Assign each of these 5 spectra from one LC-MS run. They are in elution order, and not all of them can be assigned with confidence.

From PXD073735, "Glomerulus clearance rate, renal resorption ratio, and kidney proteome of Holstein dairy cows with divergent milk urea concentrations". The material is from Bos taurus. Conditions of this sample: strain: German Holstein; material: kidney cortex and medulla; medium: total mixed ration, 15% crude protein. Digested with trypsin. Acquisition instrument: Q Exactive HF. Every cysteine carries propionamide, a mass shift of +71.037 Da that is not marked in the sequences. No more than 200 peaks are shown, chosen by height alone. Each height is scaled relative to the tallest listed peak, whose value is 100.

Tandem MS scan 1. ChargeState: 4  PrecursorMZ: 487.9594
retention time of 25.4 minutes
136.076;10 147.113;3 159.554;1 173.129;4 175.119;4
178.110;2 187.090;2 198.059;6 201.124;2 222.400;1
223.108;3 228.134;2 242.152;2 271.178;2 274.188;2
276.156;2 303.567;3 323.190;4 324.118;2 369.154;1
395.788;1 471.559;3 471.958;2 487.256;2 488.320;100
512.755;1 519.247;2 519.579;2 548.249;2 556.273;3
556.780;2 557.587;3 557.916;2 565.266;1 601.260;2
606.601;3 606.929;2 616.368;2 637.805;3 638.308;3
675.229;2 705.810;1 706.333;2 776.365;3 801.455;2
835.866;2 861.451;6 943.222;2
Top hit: M(+15.99)MN(+0.98)GSHYSYSENRVEK (55%); else MM(+15.99)N(+0.98)GSHYSYSENRVEK (40%)
Same sequence; the site is what is uncertain.
Peaks accounted for for the leading candidate: [(147.113, "y1"), (276.156, "y2"), (323.190, "y5(2+)"), (861.451, "y7"), (512.755, "y8(2+)"), (556.273, "y9(2+)"), (637.805, "y10(2+)"), (706.333, "y11(2+)"), (519.247, "y13(3+)"), (835.866, "y14(2+)"), (557.587, "y14(3+)"), (601.260, "y15(3+)"), (675.229, "b6"), (471.958, "parent-CH4SO(4+)"), (136.076, "imm Y"), (519.579, "y13(3+)+i"), (556.780, "y9(2+)+i"), (638.308, "y10(2+)+i")]

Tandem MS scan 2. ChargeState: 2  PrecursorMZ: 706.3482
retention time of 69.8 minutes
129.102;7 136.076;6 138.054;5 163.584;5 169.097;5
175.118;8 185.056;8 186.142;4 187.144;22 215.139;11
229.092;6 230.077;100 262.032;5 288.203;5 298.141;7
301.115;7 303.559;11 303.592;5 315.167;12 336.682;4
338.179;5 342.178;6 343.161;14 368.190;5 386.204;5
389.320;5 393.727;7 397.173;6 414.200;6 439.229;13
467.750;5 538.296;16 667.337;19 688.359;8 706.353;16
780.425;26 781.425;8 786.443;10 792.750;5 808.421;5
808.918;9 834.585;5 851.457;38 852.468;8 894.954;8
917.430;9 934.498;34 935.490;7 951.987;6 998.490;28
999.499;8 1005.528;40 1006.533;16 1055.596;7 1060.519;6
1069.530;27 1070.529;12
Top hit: NN(+0.98)IAM(+15.99)ALEVTYR (55%); else N(+0.98)NIAM(+15.99)ALEVTYR (45%)
Same sequence; the site is what is uncertain.
Peaks accounted for for the leading candidate: [(175.118, "y1"), (338.179, "y2"), (439.229, "y3"), (538.296, "y4"), (667.337, "y5"), (780.425, "y6"), (851.457, "y7"), (998.490, "y8"), (1069.530, "y9"), (230.077, "b2"), (343.161, "b3"), (414.200, "b4"), (934.498, "y8-CH4SO"), (1005.528, "y9-CH4SO"), (397.173, "b4-NH3"), (315.167, "a3"), (386.204, "a4"), (136.076, "imm Y"), (781.425, "y6+i"), (999.499, "y8+i"), (1006.533, "y9-CH4SO+i"), (1070.529, "y9+i")]

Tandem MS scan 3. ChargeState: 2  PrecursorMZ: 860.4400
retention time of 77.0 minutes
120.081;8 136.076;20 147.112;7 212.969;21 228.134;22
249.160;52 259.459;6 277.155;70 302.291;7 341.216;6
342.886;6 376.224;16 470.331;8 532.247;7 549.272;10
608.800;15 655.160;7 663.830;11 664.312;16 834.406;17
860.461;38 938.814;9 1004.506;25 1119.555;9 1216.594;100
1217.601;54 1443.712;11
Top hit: YIVQPDGLAVDW(+31.99)VGR (85%)
Error: +1.5 ppm
Peaks accounted for: [(549.272, "y4"), (664.312, "y5"), (834.406, "y7"), (1004.506, "y9"), (1119.555, "y10"), (1216.594, "y11"), (608.800, "y11(2+)"), (1443.712, "y13"), (277.155, "b2"), (376.224, "b3"), (532.247, "y4-NH3"), (663.830, "y12-H2O(2+)"), (249.160, "a2"), (228.134, "internal VQ"), (341.216, "internal IVQ"), (136.076, "imm Y"), (1217.601, "y11+i")]

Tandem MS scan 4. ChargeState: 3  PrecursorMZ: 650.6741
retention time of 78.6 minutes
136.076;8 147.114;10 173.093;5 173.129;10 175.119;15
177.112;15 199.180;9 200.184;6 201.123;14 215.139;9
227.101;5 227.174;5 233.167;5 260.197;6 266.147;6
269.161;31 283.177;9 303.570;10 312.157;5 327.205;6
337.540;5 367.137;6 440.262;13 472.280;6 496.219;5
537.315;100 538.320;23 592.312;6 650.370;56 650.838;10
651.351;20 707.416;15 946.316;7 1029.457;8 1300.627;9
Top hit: DNH(+15.99)LLGTFDLTGIPPAPR (25%)
Peaks accounted for: [(175.119, "y1"), (440.262, "y4"), (537.315, "y5"), (269.161, "y5(2+)"), (707.416, "y7"), (496.219, "b4"), (1029.457, "b9"), (1300.627, "b12"), (199.180, "internal LL-CO"), (215.139, "internal LT"), (227.174, "internal LL"), (538.320, "y5+i")]

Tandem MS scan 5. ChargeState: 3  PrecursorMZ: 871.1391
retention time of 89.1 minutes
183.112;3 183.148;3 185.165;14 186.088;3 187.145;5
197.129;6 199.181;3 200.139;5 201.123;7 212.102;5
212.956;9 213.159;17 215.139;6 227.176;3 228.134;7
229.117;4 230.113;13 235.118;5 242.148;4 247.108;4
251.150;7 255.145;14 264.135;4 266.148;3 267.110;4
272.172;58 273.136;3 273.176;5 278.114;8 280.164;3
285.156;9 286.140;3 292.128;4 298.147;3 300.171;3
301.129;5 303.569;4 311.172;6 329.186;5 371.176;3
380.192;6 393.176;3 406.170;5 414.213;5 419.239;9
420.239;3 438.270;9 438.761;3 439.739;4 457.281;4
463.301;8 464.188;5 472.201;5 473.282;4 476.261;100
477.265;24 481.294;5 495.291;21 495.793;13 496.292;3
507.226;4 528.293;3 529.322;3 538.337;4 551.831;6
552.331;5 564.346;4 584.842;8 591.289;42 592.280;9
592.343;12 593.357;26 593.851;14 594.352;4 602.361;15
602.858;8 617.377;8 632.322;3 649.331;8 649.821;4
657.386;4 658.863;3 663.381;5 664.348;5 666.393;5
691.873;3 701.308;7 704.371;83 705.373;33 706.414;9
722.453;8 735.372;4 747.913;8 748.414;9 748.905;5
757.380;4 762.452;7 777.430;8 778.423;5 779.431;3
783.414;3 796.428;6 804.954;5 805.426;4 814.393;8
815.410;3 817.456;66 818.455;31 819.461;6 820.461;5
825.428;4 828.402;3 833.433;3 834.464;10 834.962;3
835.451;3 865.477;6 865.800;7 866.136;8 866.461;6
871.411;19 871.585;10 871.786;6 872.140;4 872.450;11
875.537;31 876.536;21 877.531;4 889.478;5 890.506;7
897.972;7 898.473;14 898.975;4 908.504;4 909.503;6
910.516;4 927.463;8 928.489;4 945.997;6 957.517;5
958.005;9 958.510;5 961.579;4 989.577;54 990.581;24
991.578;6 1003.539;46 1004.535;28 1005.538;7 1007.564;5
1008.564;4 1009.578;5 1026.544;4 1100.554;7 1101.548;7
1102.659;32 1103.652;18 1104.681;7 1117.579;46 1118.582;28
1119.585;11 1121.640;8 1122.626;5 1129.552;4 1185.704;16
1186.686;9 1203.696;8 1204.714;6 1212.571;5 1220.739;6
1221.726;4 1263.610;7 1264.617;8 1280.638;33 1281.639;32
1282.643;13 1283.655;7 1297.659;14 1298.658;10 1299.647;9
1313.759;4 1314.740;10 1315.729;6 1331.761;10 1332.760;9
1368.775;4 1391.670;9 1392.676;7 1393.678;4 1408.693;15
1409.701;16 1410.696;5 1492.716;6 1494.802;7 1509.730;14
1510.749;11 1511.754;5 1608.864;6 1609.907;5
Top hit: LVLHELK(+42.01)NLTQYNWLLDGFPR (90%)
Error: -0.1 ppm
Peaks accounted for: [(272.172, "y2"), (419.239, "y3"), (476.261, "y4"), (591.289, "y5"), (704.371, "y6"), (817.456, "y7"), (1003.539, "y8"), (1117.579, "y9"), (1280.638, "y10"), (1408.693, "y11"), (1509.730, "y12"), (213.159, "b2"), (463.301, "b4"), (592.343, "b5"), (875.537, "b7"), (438.270, "b7(2+)"), (989.577, "b8"), (495.291, "b8(2+)"), (1102.659, "b9"), (551.831, "b9(2+)"), (1203.696, "b10"), (602.361, "b10(2+)"), (1331.761, "b11"), (666.393, "b11(2+)"), (1494.802, "b12"), (747.913, "b12(2+)"), (1608.864, "b13"), (897.972, "b14(2+)"), (255.145, "y2-NH3"), (1100.554, "y9-NH3"), (1263.610, "y10-NH3"), (1391.670, "y11-NH3"), (1492.716, "y12-NH3"), (1185.704, "b10-H2O"), (1186.686, "b10-NH3"), (593.357, "b10-H2O(2+)"), (1313.759, "b11-H2O"), (1314.740, "b11-NH3"), (657.386, "b11-H2O(2+)"), (796.428, "b13-NH3(2+)"), (889.478, "b14-NH3(2+)"), (945.997, "b15-NH3(2+)"), (185.165, "a2"), (564.346, "a5"), (961.579, "a8"), (187.145, "internal LT-CO"), (197.129, "internal LT-H2O"), (199.181, "internal LL-CO"), (200.139, "internal NL-CO"), (201.123, "internal LD-CO"), (212.102, "internal TQ-H2O"), (215.139, "internal LT"), (227.176, "internal LL"), (228.134, "internal NL"), (229.117, "internal LD"), (230.113, "internal TQ"), (251.150, "internal LH"), (264.135, "internal QY-CO"), (267.110, "internal HE"), (278.114, "internal YN"), (285.156, "internal K(+42.01)N"), (286.140, "internal LDG"), (292.128, "internal QY"), (300.171, "internal WL"), (301.129, "internal NW"), (380.192, "internal LHE"), (393.176, "internal TQY"), (406.170, "internal QYN"), (414.213, "internal NWL"), (464.188, "internal YNW"), (273.176, "y2+i"), (420.239, "y3+i"), (477.265, "y4+i"), (495.793, "b8(2+)+i"), (496.292, "b8(2+)+2i"), (552.331, "b9(2+)+i"), (602.858, "b10(2+)+i"), (705.373, "y6+i"), (748.414, "b12(2+)+i"), (818.455, "y7+i"), (819.461, "y7+2i"), (820.461, "y7+3i"), (876.536, "b7+i"), (877.531, "b7+2i"), (898.473, "b14(2+)+i"), (898.975, "b14(2+)+2i"), (990.581, "b8+i"), (991.578, "b8+2i"), (1004.535, "y8+i"), (1005.538, "y8+2i"), (1103.652, "b9+i"), (1118.582, "y9+i"), (1119.585, "y9+2i"), (1264.617, "y10-NH3+i"), (1281.639, "y10+i"), (1282.643, "y10+2i"), (1283.655, "y10+3i"), (1332.760, "b11+i"), (1392.676, "y11-NH3+i"), (1393.678, "y11-NH3+2i"), (1409.701, "y11+i"), (1410.696, "y11+2i")]